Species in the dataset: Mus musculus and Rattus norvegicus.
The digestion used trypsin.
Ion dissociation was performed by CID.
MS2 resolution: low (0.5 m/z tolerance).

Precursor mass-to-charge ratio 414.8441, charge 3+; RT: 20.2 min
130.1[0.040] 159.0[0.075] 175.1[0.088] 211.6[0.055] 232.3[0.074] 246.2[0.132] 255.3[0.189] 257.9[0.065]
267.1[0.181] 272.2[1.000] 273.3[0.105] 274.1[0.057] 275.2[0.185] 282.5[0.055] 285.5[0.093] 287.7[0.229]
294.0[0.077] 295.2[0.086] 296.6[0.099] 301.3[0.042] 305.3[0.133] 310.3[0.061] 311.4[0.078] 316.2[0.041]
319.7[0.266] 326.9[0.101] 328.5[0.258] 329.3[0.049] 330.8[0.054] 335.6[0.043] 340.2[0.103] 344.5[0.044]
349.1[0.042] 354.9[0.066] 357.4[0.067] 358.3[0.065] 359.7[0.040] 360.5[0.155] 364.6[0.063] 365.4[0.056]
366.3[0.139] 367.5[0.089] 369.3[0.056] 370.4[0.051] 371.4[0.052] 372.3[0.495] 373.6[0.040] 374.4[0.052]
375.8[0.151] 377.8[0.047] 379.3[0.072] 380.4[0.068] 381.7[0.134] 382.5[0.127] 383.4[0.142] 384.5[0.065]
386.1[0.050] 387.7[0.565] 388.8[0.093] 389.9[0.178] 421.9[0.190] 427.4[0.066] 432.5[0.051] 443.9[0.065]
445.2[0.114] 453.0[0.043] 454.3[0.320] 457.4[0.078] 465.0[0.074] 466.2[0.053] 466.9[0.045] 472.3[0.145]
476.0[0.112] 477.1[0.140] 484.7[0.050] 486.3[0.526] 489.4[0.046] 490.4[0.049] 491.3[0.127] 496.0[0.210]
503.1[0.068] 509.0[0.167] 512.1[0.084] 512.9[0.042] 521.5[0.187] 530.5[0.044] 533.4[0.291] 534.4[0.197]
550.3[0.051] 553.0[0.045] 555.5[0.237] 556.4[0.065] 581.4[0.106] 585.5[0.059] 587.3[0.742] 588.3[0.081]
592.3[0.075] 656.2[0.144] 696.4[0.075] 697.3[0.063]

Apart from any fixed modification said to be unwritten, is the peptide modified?
Yes; oxidation on M3 and oxidation on M5.

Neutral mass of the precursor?
Applying (m/z − 1.00728) × 3 yields 1241.510 Da.

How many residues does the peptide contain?
9 residues.

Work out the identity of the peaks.
175.1 → y1 +R
272.2 → y2 +P
587.3 → y4 +WE
275.2 → b2 +HH
255.3 → b4++ +M(+15.99)S
656.2 → b5 +M(+15.99)
328.5 → b5++
421.9 → b6++ +W
486.3 → b7++ +E
319.7 → b5-H2O++
159.0 → imm. W
588.3 → y4 isotope

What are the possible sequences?
HHM(+15.99)SM(+15.99)WEPR (98%)

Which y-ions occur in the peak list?
y1, y2 and y4.

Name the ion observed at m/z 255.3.
It is b4++ at m/z 255.3: the first 4 residues (HHMS), charge 2+.

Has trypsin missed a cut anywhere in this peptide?
It has none.

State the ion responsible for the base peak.
Ion y2 is the peak at m/z 272.2: the last 2 residues (PR), charge 1+.